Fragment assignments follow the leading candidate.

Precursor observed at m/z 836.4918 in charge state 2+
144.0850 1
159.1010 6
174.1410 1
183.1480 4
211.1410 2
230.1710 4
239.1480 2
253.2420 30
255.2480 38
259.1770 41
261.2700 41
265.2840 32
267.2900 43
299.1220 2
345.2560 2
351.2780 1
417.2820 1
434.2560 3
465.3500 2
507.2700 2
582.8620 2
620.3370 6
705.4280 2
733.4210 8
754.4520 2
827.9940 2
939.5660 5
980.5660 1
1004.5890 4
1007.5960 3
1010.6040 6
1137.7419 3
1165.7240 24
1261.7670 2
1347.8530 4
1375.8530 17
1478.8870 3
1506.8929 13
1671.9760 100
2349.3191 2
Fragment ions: y4 507.2700, y5 939.5660, b1 434.2560, b2 620.3370, b3 733.4210, b4 1165.7240, b6 1375.8530, b7 1506.8929, a3 705.4280, parent 1671.9760
Proposed sequence: [TMTpro]-EWIK[TMTpro]PIMF 99%
Mods: a TMTpro tag on the N-terminus and a TMTpro tag on K4; Formula: C69[13C]14H128N12[15N]4O17S; Cleavages seen: 6 of 7; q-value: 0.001; Specificity: one end was not made by the enzyme; Order taken from the database: P5-I6

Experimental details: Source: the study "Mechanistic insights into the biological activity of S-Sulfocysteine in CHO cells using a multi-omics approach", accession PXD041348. Species: Cricetulus griseus. The sample was digested using trypsin. Run on timsTOF Pro.